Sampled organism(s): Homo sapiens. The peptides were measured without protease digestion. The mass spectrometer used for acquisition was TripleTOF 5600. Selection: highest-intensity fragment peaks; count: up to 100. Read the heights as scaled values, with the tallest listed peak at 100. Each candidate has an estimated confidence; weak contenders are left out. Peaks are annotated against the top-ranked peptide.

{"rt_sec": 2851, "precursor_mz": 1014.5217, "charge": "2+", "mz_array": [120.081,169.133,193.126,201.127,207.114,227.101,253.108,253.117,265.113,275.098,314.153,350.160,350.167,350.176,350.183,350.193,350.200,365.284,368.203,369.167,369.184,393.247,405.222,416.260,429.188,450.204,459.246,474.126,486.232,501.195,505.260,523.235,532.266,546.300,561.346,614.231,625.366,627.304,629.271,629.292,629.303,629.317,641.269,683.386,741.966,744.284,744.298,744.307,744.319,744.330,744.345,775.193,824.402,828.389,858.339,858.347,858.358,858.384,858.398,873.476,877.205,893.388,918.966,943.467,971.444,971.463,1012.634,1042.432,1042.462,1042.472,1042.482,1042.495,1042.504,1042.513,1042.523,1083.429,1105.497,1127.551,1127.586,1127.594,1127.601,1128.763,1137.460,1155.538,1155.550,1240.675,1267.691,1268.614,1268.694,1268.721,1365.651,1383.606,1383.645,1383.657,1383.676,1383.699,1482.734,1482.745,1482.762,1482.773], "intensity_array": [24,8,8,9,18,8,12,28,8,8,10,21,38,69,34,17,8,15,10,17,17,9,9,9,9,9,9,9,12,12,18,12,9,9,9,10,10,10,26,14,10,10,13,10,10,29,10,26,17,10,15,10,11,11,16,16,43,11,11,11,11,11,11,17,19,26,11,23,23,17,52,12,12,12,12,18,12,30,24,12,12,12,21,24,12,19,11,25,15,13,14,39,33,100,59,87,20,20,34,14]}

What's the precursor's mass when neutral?
The m/z less the proton mass (1.00728), all multiplied by 2, is 2027.029 Da.

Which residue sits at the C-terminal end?
F = phenylalanine.

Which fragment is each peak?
[(253.117, "y2 +SF"), (350.167, "y3 +P"), (546.300, "y5 +PV"), (873.476, "y8 +IDV"), (629.292, "b5"), (744.319, "b6 +D"), (858.358, "b7 +N"), (971.444, "b8 +I"), (1042.482, "b9 +A"), (1155.550, "b10 +I"), (1383.676, "b12 +ID"), (1482.745, "b13 +V"), (1267.691, "y12-NH3"), (1365.651, "b12-H2O"), (201.127, "a2"), (393.247, "internal-VPVP"), (120.081, "F immonium"), (1268.694, "y12-NH3 iso1")]

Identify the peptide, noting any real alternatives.
DIREDDNIAIIDVPVPSF
Confidence: confident

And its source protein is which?
Integral membrane protein 2A (ITM2A, O43736), residues 116 to 133.

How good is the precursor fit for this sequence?
m/z calculated: 1014.5178. Resulting error: +3.8 ppm.

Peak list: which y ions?
y2, y3, y5 and y8.